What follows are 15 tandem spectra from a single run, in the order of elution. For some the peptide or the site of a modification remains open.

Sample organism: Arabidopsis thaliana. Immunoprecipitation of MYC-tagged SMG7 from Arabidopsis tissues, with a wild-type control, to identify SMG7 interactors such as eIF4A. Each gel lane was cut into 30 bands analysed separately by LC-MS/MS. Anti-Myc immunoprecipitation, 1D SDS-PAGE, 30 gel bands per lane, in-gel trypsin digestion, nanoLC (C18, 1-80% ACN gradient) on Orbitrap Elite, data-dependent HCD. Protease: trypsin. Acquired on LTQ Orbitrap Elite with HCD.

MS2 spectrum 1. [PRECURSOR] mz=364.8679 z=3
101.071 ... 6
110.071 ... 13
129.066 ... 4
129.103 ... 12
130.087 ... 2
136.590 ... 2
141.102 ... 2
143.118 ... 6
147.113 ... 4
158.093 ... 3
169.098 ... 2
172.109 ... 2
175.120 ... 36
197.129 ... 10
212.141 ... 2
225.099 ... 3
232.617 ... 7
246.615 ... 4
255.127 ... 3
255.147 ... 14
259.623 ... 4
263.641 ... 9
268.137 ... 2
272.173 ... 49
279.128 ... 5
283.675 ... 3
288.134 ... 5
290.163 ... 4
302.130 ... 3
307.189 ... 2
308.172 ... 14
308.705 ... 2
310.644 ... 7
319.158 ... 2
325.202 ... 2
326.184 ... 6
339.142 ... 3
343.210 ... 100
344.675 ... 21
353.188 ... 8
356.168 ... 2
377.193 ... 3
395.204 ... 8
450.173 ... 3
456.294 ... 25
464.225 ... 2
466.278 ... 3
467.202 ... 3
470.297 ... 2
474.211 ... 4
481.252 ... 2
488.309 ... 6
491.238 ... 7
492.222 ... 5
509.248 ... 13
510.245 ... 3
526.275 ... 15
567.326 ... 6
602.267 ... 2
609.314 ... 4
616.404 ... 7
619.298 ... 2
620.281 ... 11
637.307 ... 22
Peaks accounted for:
ion	m/z
imm Q	101.071
imm H	110.071
y_2++	136.590
int(AP-CO)	141.102
a_2	143.118
y_1-NH3	158.093
int(AP)	169.098
y_3++	172.109
y_1	175.120
int(HS)	225.099
b_5-NH3++	246.615
b_5++	255.127
y_2-NH3	255.147
y_2	272.173
b_3-H2O	290.163
b_3	308.172
b_6-NH3++	310.644
b_6++	319.158
y_3-H2O	325.202
y_3-NH3	326.184
int(HSN)	339.142
y_3	343.210
b_4-H2O	377.193
b_4	395.204
y_4	456.294
int(HSNQ)	467.202
a_5	481.252
b_5-H2O	491.238
b_5-NH3	492.222
b_5	509.248
y_5-NH3	567.326
a_6	609.314
b_6-H2O	619.298
b_6-NH3	620.281
b_6	637.307
First choice: GLHSNQIAPR, probability 0.99
Elemental formula: C46H77N17O14; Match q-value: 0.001; Stretches of unproven order: G1-H3

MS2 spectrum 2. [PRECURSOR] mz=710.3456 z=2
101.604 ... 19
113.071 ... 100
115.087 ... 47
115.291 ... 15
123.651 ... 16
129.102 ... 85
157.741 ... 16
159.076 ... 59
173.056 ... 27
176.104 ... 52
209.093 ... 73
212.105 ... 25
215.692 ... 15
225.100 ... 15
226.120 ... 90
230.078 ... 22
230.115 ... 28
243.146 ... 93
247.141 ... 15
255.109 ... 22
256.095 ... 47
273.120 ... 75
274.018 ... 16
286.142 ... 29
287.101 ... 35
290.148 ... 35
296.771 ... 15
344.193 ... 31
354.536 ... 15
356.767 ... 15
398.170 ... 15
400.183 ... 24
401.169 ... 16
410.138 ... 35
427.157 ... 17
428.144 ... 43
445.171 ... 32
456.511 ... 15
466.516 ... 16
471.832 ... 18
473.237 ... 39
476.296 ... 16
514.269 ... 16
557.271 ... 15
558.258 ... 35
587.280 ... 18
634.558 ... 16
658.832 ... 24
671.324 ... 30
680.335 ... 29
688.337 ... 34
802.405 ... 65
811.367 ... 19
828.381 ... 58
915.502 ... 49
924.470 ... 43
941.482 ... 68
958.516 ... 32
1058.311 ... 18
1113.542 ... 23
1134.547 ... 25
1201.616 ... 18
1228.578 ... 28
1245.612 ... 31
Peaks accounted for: no assignments
First choice: unidentified

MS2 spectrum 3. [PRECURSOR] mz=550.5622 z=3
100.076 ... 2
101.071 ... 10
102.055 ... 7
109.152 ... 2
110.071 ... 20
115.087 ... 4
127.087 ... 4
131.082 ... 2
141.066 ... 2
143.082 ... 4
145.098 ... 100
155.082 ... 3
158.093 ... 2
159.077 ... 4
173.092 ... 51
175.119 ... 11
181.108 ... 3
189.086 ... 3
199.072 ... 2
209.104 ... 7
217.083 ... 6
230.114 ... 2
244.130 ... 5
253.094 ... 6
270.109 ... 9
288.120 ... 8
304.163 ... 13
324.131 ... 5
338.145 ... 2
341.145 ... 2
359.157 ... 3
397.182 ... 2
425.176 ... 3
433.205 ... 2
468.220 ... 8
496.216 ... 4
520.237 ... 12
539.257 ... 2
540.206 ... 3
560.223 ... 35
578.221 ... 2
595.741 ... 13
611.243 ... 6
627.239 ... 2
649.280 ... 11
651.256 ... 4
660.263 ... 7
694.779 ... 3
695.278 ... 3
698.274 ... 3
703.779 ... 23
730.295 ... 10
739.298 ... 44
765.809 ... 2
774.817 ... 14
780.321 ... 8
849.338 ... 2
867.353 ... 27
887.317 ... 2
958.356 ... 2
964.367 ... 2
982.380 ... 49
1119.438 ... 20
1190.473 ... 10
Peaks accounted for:
ion	m/z
imm E	102.055
imm H	110.071
int(AA-CO)	115.087
int(AS-CO)	131.082
int(AS-H2O)	141.066
int(AA)	143.082
a_2	145.098
b_2-H2O	155.082
y_1-NH3	158.093
int(AS)	159.077
b_2	173.092
y_1	175.119
int(AH-CO)	181.108
int(SE-CO)	189.086
int(SE-H2O)	199.072
int(AH)	209.104
int(SE)	217.083
int(AAS)	230.114
b_3	244.130
int(HD)	253.094
int(ASE-H2O)	270.109
int(ASE)	288.120
y_2	304.163
int(AHD)	324.131
int(EAH)	338.145
int(AASE)	359.157
y_7-H2O++	425.176
y_3	433.205
y_4	520.237
y_9++	560.223
y_10++	595.741
y_5	649.280
y_11-H2O++	651.256
y_11++	660.263
y_12-H2O++	694.779
y_12-H2O++ 13C	695.278
y_12++	703.779
y_13-H2O++	730.295
y_13++	739.298
y_14-H2O++	765.809
y_14++	774.817
y_6	780.321
y_7-H2O	849.338
y_7	867.353
y_8-H2O	964.367
y_8	982.380
y_9	1119.438
y_10	1190.473
First choice: TAASEAHDSMESEER, probability 0.99
Elemental formula: C63H100N20O30S; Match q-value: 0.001; Stretches of unproven order: none

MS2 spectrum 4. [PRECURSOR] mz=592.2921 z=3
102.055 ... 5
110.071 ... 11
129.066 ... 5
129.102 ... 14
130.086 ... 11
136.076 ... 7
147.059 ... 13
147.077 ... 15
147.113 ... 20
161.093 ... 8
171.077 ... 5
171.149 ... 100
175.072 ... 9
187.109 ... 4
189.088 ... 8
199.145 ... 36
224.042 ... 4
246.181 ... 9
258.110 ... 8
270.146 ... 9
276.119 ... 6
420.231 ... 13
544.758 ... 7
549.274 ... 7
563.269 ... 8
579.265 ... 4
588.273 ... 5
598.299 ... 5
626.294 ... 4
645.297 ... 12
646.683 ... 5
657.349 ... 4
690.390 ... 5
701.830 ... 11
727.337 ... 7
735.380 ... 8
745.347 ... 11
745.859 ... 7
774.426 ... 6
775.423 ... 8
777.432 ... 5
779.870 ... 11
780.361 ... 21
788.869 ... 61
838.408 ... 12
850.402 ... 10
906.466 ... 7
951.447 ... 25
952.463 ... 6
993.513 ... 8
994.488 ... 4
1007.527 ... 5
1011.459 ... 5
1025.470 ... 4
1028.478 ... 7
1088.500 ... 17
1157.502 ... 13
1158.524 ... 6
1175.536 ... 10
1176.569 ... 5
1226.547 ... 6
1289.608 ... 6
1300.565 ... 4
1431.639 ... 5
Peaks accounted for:
ion	m/z
imm E	102.055
imm H	110.071
y_1-H2O	129.102
y_1-NH3	130.086
int(SS-CO)	147.077
y_1	147.113
a_2	171.149
int(SS)	175.072
int(VS)	187.109
b_2	199.145
y_2	246.181
y_3	420.231
y_9++	544.758
y_4	549.274
y_10-H2O++	579.265
y_10++	588.273
y_11++	645.297
y_12++	701.830
y_6	735.380
y_13++	745.347
y_14-H2O++	779.870
y_14-NH3++	780.361
y_14++	788.869
y_15++	838.408
y_7	850.402
y_8	951.447
y_9	1088.500
y_10-NH3	1158.524
y_10	1175.536
First choice: VVSSLNSHTDSVEC(pam)VK, probability 0.99
Elemental formula: C73H123N21O28S; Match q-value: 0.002; Stretches of unproven order: S11-V12

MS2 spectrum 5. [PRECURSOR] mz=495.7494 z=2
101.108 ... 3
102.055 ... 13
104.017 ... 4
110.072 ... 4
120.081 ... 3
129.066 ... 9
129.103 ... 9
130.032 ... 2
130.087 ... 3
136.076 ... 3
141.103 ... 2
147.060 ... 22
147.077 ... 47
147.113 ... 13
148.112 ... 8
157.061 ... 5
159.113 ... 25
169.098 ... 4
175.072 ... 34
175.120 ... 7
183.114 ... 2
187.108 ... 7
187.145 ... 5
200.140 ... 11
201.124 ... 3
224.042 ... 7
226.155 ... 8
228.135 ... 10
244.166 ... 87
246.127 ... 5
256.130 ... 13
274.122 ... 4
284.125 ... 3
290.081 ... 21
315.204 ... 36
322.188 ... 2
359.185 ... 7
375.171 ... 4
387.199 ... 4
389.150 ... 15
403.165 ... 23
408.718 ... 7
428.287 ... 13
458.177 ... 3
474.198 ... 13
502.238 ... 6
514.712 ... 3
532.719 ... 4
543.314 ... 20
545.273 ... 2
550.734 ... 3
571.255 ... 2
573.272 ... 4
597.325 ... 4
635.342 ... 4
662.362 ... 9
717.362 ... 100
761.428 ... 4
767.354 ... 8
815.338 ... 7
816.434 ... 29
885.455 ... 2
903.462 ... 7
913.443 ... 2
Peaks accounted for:
ion	m/z
imm K	101.108
y_1-H2O	129.103
y_1-NH3	130.087
int(AP-CO)	141.103
a_2	147.077
y_1	147.113
b_2-H2O	157.061
int(SV-CO)	159.113
int(AP)	169.098
b_2	175.072
int(SV)	187.108
y_2-H2O	226.155
y_2	244.166
int(VC(pam)-CO)	246.127
b_3-H2O	256.130
int(VC(pam))	274.122
int(C(pam)D)	290.081
y_3	315.204
y_6++	359.185
int(VC(pam)D)	389.150
int(C(pam)DI)	403.165
y_7++	408.718
y_4	428.287
y_5	543.314
y_6	717.362
y_7	816.434
y_8-H2O	885.455
y_8	903.462
First choice: SSVC(pam)DIAPK, probability 0.99
Elemental formula: C41H71N11O15S; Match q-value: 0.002; Stretches of unproven order: none

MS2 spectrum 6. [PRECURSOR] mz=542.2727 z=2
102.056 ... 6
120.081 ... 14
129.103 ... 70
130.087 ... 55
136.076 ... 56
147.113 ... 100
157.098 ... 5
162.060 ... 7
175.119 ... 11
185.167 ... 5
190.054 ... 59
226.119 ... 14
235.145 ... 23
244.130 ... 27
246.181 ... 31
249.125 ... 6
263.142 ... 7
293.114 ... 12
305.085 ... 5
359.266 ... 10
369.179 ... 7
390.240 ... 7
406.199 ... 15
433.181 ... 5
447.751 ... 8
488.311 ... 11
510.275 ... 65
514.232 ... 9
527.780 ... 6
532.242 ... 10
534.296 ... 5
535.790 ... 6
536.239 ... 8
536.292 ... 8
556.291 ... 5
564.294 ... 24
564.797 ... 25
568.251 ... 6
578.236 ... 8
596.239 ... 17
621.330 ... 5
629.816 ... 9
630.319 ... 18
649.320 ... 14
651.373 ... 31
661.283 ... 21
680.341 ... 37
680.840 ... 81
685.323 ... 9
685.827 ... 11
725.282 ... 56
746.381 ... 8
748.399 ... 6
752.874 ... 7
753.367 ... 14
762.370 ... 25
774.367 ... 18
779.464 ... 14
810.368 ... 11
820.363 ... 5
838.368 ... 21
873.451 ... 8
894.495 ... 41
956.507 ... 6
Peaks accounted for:
ion	m/z
imm E	102.056
y_1-H2O	129.103
y_1-NH3	130.087
imm Y	136.076
y_1	147.113
a_1	162.060
b_1	190.054
int(DK)	244.130
y_2	246.181
int(YE)	293.114
y_3	359.266
b_3-CH4SO	369.179
y_6++	390.240
int(YEL)	406.199
y_7++	447.751
y_4	488.311
parent-CH4SO++	510.275
b_4-CH4SO	532.242
int(KYEL)	534.296
int(DKYE)	536.239
b_4	596.239
y_5	651.373
b_5-CH4SO	661.283
b_5	725.282
b_6-CH4SO	774.367
y_6	779.464
a_6	810.368
b_6-H2O	820.363
b_6	838.368
y_7	894.495
First choice: (ac)-M(ox)DKYELVK, probability 0.99
Elemental formula: C48H78N10O16S; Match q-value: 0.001; Stretches of unproven order: none

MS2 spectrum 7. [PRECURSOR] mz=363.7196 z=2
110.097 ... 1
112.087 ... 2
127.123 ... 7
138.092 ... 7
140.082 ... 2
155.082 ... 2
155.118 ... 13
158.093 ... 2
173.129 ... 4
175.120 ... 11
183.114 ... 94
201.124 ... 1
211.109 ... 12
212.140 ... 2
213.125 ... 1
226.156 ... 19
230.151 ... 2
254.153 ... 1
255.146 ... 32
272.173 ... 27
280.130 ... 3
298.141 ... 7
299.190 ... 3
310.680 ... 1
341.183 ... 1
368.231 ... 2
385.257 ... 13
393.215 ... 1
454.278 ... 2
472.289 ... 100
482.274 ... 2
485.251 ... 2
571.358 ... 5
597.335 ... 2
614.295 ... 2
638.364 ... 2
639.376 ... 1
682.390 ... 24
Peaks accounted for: no assignments
First choice: no confident match

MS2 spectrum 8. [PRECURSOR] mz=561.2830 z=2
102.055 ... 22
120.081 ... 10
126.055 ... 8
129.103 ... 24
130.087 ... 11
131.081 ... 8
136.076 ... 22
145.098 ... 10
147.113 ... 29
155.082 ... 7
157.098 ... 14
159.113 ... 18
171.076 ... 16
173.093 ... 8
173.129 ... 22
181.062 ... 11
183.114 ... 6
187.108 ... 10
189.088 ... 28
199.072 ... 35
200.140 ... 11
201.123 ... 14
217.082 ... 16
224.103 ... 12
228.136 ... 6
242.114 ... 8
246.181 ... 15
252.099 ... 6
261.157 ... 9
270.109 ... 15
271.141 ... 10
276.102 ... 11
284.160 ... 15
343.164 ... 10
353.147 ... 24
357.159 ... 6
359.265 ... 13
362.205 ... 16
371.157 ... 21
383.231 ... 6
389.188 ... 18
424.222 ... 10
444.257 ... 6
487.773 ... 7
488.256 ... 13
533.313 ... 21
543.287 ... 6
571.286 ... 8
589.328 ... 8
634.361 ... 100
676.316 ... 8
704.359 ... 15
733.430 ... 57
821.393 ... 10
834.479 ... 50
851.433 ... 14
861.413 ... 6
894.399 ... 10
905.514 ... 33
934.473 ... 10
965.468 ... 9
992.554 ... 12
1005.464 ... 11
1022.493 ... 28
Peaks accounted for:
ion	m/z
imm F	120.081
a_2	129.103
y_1-NH3	130.087
y_1	147.113
b_2	157.098
y_2	261.157
b_3	271.141
int(DNL)	343.164
y_3	362.205
y_5	589.328
y_6	704.359
y_7	851.433
b_8	861.413
y_8	965.468
y_9-NH3	1005.464
y_9	1022.493
First choice: VGNFDNLTNK, probability 0.99
Elemental formula: C48H76N14O17; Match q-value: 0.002; Stretches of unproven order: N6-L7

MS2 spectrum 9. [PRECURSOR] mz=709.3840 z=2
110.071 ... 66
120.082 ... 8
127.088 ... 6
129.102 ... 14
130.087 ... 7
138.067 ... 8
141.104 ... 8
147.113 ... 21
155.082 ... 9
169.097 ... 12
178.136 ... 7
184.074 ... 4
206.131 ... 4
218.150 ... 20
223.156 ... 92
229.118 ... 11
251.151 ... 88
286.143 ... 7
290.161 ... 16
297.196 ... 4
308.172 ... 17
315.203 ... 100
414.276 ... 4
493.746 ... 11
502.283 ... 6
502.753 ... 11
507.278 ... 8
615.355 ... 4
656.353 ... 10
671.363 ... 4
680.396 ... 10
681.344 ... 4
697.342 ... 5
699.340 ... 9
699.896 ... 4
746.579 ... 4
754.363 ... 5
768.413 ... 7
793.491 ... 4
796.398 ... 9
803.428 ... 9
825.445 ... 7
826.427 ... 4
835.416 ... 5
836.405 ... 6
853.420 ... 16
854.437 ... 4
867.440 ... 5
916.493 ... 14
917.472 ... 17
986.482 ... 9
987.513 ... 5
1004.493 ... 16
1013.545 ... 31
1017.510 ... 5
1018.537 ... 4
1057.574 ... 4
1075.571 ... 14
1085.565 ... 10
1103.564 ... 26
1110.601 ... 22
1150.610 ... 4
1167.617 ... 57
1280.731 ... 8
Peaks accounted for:
ion	m/z
imm H	110.071
imm F	120.082
int(GP-CO)	127.088
y_1-H2O	129.102
y_1-NH3	130.087
int(PA-CO)	141.104
y_1	147.113
int(GP)	155.082
int(PA)	169.097
y_2	218.150
a_2	223.156
b_2	251.151
b_3-H2O	290.161
b_3	308.172
y_3	315.203
y_4	414.276
b_10-H2O++	493.746
b_5	502.283
b_10++	502.753
y_10++	507.278
y_6	615.355
b_7	656.353
b_8	803.428
y_9	916.493
b_9	917.472
b_10-H2O	986.482
b_10	1004.493
y_10	1013.545
a_11	1075.571
b_11-H2O	1085.565
b_11	1103.564
y_11	1110.601
y_12-NH3	1150.610
y_12	1167.617
First choice: HLGPPPGFNSVPAK, probability 0.99
Elemental formula: C66H100N18O17; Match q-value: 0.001; Stretches of unproven order: H1-L2, P6-G7

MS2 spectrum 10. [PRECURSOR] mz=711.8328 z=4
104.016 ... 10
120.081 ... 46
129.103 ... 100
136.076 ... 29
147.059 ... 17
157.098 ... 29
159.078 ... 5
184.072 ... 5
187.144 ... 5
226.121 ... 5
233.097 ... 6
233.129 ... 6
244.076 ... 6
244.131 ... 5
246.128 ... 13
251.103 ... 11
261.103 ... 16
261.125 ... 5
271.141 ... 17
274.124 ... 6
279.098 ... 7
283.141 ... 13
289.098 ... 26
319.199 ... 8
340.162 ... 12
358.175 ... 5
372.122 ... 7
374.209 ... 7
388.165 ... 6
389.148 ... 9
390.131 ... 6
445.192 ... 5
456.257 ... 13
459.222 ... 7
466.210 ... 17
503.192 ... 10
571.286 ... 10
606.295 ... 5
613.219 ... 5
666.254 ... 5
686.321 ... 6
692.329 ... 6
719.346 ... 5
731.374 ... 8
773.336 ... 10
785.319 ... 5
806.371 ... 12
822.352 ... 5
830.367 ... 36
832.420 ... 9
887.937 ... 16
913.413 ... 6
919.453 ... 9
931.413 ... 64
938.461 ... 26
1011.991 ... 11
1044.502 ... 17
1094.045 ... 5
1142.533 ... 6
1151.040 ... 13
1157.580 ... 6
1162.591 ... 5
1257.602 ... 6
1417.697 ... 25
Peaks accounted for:
ion	m/z
imm F	120.081
a_2	129.103
imm Y	136.076
b_2	157.098
int(TG)	159.078
int(PY-CO)	233.129
int(DK)	244.131
int(C(pam)V-CO)	246.128
int(DY-CO)	251.103
int(NC(pam)-CO)	261.103
int(PY)	261.125
b_3	271.141
int(C(pam)V)	274.124
int(DY)	279.098
int(NC(pam))	289.098
y_3	319.199
int(GGDK)	358.175
int(PYL)	374.209
int(VNC(pam))	388.165
int(C(pam)VD)	389.148
b_4	445.192
y_4	456.257
y_9++	466.210
int(NC(pam)VD)	503.192
y_5	571.286
y_7	773.336
b_7	822.352
y_8	830.367
y_17++	887.937
y_9-H2O	913.413
y_9	931.413
y_18++	938.461
y_19++	1011.991
y_10	1044.502
y_21-NH3++	1142.533
y_21++	1151.040
y_11	1157.580
y_13	1417.697
First choice: GVNC(pam)VDYFTGGDKPYLITGSDDHTAK, probability 0.99
Elemental formula: C124H186N32O43S; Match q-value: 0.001; Stretches of unproven order: G1-V2, D6-Y7, G10-K13, P14-Y15, S20-D21, T24-K26

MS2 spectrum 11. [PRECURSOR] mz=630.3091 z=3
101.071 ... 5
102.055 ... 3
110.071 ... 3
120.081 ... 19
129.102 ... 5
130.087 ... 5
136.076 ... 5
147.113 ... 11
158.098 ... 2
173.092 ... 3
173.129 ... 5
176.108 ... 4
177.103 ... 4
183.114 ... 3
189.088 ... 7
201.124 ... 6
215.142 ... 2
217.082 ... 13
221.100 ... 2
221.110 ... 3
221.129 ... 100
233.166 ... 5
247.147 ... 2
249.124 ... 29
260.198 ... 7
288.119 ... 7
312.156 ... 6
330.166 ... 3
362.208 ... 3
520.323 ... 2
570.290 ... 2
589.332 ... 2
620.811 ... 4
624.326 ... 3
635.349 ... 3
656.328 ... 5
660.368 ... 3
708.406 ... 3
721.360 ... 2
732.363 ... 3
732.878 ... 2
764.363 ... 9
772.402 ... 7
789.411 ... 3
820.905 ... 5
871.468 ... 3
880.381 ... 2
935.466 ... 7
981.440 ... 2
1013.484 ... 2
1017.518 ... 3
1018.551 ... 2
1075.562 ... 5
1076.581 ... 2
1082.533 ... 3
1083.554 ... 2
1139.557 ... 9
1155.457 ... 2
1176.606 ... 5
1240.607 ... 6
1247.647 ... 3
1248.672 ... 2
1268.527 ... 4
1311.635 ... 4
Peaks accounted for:
ion	m/z
imm E	102.055
imm H	110.071
imm F	120.081
y_1-H2O	129.102
y_1-NH3	130.087
imm Y	136.076
y_1	147.113
int(AT)	173.092
int(LS-CO)	173.129
int(LS-H2O)	183.114
int(SE-CO)	189.088
int(LS)	201.124
int(SE)	217.082
a_2	221.129
b_2	249.124
y_2	260.198
int(SEA)	288.119
int(LSE-H2O)	312.156
int(LSE)	330.166
b_3	362.208
y_4	520.323
y_9++	570.290
y_10++	620.811
y_11-CH4SO++	624.326
y_5	635.349
y_11++	656.328
y_6-CH4SO	708.406
b_7-H2O	732.363
y_13++	764.363
y_6	772.402
y_14++	820.905
y_7-CH4SO	871.468
y_7	935.466
y_9-CH4SO	1075.562
y_8	1082.533
y_9	1139.557
y_10-CH4SO	1176.606
y_10	1240.607
y_11-CH4SO	1247.647
y_11	1311.635
First choice: TFLSEATGFYHDM(ox)ILK, probability 0.99
Elemental formula: C87H129N19O26S; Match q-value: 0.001; Stretches of unproven order: T1-F2, S4-E5, M13-I14

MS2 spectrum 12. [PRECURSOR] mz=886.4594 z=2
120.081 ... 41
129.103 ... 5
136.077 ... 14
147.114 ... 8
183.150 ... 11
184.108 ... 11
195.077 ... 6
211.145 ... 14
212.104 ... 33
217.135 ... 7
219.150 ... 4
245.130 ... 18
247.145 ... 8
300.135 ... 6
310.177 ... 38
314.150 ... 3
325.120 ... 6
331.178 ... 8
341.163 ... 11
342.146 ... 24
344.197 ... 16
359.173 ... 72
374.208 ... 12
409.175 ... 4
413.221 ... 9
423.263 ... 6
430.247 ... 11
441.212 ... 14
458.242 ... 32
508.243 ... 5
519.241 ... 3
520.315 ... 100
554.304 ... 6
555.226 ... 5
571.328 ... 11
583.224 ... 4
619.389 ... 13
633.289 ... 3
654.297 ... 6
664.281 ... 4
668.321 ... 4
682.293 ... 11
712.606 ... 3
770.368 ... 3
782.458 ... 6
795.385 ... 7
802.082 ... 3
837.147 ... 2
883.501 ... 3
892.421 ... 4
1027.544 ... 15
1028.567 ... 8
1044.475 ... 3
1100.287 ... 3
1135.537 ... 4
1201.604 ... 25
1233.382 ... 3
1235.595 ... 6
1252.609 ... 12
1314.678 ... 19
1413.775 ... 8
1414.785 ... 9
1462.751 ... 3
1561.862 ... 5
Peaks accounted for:
ion	m/z
imm F	120.081
y_1-H2O	129.103
imm Y	136.077
y_1	147.114
int(PI-CO)	183.150
a_2	184.108
b_2-NH3	195.077
int(PI)	211.145
b_2	212.104
int(PF-CO)	217.135
int(FV-CO)	219.150
int(PF)	245.130
int(FV)	247.145
y_2	310.177
a_3	331.178
b_3-H2O	341.163
b_3-NH3	342.146
int(PFV)	344.197
b_3	359.173
int(PIY)	374.208
int(GSTY)	409.175
y_3	423.263
a_4	430.247
b_4-NH3	441.212
b_4	458.242
y_4	520.315
b_5-NH3	554.304
b_5	571.328
y_5	619.389
y_6	782.458
y_7	883.501
y_9	1027.544
b_10-H2O	1135.537
y_10	1201.604
b_11-NH3	1235.595
b_11	1252.609
y_11	1314.678
b_13	1462.751
First choice: NPFVIC(pam)GSTYVPIYK, probability 0.99
Elemental formula: C84H126N18O22S; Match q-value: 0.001; Stretches of unproven order: N1-P2, G7-S8

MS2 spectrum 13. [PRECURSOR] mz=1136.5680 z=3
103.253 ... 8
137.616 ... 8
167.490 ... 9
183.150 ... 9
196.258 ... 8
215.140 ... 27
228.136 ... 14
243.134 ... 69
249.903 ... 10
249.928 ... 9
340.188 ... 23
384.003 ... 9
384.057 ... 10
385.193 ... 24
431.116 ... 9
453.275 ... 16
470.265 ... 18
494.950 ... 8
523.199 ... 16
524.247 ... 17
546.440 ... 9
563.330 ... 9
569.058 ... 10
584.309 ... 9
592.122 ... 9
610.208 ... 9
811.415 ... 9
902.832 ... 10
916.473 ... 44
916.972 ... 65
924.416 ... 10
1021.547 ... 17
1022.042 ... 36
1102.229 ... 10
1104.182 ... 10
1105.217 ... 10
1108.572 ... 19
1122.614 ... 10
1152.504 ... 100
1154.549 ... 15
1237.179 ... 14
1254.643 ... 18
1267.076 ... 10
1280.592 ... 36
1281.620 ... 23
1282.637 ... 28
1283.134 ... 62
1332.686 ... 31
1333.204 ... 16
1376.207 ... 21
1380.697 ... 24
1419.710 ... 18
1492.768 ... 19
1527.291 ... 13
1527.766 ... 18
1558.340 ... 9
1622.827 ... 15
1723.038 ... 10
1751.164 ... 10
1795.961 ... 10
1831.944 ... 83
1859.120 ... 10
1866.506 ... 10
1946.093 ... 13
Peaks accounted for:
ion	m/z
a_2	215.140
int(LN)	228.136
b_2	243.134
int(PIE)	340.188
int(C(pam)PI)	385.193
int(IPIE)	453.275
b_4	470.265
int(GYQC(pam))	523.199
y_4	524.247
y_14++	811.415
y_16++	916.473
y_16++ 13C	916.972
y_8	924.416
y_18++	1021.547
y_18++ 13C	1022.042
y_19++	1108.572
y_10	1152.504
y_11	1280.592
y_22++	1282.637
y_22++ 13C	1283.134
b_25-H2O++	1376.207
y_13	1492.768
y_16	1831.944
First choice: IELNTSSVGYQC(pam)PIPIELVKPMGDIDYEGR, probability 0.90
Elemental formula: C150H239N37O49S2; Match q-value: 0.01; Stretches of unproven order: I1-E2, L3-N4, T5-V8, G9-Q11, P13-I14, P15-I16, L18-V19, P21-M22, G23-D26, Y27-R30

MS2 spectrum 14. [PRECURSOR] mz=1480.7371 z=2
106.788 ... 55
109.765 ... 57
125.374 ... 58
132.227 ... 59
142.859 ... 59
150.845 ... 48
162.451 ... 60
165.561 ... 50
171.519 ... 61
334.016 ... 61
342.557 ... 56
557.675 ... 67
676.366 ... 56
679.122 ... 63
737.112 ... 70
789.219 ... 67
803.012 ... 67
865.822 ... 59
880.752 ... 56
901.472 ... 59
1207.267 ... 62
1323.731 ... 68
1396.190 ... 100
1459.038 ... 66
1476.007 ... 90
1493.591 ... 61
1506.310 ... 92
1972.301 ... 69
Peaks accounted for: no assignments
First choice: no confident match

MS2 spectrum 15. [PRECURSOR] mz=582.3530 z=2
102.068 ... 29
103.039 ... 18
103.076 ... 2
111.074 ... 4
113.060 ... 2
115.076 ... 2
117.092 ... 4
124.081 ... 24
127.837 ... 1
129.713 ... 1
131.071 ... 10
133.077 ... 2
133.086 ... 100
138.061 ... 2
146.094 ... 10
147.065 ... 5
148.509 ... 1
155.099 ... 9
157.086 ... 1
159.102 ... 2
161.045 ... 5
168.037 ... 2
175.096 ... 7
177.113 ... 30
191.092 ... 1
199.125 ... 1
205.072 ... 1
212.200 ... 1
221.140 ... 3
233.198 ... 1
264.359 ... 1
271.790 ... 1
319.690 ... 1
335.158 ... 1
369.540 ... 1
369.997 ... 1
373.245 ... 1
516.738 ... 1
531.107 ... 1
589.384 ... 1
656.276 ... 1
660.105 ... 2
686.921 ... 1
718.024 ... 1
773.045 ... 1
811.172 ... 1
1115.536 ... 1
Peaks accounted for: no assignments
First choice: no confident match